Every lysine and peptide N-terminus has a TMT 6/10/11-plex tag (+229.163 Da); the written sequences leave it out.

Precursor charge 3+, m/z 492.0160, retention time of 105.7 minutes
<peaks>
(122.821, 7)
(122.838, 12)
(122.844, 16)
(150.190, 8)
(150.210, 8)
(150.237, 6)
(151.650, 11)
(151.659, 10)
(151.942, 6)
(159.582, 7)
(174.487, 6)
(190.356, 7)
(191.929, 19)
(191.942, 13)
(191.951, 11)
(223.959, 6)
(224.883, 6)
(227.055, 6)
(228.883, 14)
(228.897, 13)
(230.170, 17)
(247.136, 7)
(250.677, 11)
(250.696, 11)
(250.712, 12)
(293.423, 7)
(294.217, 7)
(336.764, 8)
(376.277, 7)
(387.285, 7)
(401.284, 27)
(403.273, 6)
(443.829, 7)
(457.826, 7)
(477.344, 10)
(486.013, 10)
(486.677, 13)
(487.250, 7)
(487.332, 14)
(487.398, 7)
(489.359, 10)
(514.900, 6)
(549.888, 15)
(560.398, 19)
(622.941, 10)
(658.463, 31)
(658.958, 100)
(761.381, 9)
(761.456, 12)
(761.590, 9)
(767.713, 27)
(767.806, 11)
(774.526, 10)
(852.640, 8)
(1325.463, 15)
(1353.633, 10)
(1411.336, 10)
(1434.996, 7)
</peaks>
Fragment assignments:
376.277,y1
489.359,y2
560.398,y3
774.526,y5
294.217,b1(2+)
401.284,b3(2+)
457.826,b4(2+)
549.888,b6(2+)
486.013,parent-H2O(3+)
230.170,intact tag
Peptide candidates: {"KLTIAIK": "firm, 99%"}
PTMs: only the fixed ones
Formula: C61[13C]12H131N12[15N]3O15
Calculated mass: 1473.0263 Da
Mass error: -0.1 ppm
Intensity explained: 18%
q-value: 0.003
Species: Lacticaseibacillus rhamnosus
Observed mass: 1473.026 Da

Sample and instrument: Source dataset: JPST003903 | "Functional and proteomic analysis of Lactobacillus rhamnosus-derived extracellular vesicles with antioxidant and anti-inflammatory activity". Organism(s): Lacticaseibacillus rhamnosus. Recorded for this sample: strain: BS-Pro-8 (KCTC 15876BP); material: bacterial vesicles (extracellular vesicles and cell-derived vesicles, pooled); method: TMT 6-plex, nano-LC C18, Orbitrap Exploris 480; tmt channels: extracellular vesicles and cell-derived vesicles. Peptides were produced with trypsin as the protease. Fragmentation was carried out by HCD.